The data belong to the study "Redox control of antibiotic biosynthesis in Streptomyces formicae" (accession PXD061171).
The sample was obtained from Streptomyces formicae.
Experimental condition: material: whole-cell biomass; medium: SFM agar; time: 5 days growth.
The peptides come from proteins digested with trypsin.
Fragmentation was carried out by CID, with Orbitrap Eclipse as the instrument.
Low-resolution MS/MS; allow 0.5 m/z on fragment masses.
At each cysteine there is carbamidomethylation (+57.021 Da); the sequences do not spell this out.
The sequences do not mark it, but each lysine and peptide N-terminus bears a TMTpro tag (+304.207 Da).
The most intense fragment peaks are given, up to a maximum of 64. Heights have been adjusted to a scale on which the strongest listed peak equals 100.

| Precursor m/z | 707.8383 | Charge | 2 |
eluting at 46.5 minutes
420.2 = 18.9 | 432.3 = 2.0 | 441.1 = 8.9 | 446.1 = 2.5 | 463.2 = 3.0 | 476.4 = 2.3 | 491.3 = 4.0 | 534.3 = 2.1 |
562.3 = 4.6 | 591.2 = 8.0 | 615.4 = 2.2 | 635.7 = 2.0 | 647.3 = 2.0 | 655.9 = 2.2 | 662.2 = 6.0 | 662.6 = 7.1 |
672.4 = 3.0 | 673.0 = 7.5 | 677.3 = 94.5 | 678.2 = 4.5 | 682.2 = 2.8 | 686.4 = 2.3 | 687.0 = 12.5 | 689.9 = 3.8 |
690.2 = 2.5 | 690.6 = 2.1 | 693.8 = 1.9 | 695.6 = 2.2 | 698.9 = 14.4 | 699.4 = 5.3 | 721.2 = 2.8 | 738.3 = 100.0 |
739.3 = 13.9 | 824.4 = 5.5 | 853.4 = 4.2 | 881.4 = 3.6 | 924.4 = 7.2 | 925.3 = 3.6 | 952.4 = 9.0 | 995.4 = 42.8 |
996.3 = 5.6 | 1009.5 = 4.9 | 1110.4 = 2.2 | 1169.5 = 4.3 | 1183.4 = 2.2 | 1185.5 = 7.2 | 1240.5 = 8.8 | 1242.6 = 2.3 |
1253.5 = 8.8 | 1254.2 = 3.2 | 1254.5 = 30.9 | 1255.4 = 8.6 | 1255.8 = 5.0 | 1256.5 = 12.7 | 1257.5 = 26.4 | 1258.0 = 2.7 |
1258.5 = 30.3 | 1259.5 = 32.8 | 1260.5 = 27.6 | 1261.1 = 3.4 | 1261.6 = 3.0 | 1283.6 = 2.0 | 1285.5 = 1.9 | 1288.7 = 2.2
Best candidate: DAADFGAGCAR [99%]
Theoretical neutral mass: 1413.6632 Da
Mass error: -0.8 ppm
Share of listed intensity explained: 53%
Organism: Streptomyces formicae
Peak labels: 420.2 b_1, 446.1 y_4-NH3, 491.3 b_2, 562.3 b_3, 591.2 y_6, 677.3 b_4, 678.2 b_4 13C, 698.9 prec-H2O²⁺, 721.2 y_7-NH3, 738.3 y_7, 739.3 y_7 13C, 824.4 b_5, 881.4 b_6, 952.4 b_7, 995.4 y_10, 996.3 y_10 13C, 1009.5 b_8, 1169.5 b_9, 1240.5 b_10